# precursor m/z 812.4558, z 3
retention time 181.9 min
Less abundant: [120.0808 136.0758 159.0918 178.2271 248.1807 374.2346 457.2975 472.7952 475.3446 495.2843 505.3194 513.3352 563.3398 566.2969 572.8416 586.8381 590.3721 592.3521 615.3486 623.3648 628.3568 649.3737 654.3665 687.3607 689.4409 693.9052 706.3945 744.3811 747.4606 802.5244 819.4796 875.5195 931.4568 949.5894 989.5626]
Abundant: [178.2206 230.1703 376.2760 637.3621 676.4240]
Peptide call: (+229.16)-SVFIAQNVASLQELGGSEK(+229.16) - 99%
Mods: a TMT 6/10/11-plex tag on the N-terminus and a TMT 6/10/11-plex tag on K19
Formula: C102[13C]8H181N25[15N]2O34
Calculated mass: 2434.3473 Da
Intensity explained: 41%
Protein's organism: Mus musculus
Ion assignments:
376.2760 → y1
505.3194 → y2
592.3521 → y3
649.3737 → y4
706.3945 → y5
819.4796 → y6
563.3398 → b3
676.4240 → b4
747.4606 → b5
875.5195 → b6
989.5626 → b7
120.0808 → imm(F)
230.1703 → tag ion

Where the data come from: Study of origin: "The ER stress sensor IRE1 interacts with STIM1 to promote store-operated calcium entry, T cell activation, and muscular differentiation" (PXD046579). The biological material was derived from Mus musculus. Phosphoproteomic comparison of IRE1 knockout mouse embryonic fibroblasts with knockout cells re-expressing HA-tagged IRE1, grown in 25 mM glucose medium. Biological replicates of both genotypes were TMT-labelled, pooled and analysed in a single multiplexed run after phosphopeptide enrichment. The digestion used trypsin. For these measurements the instrument was Orbitrap Fusion Lumos and fragmentation was done by HCD.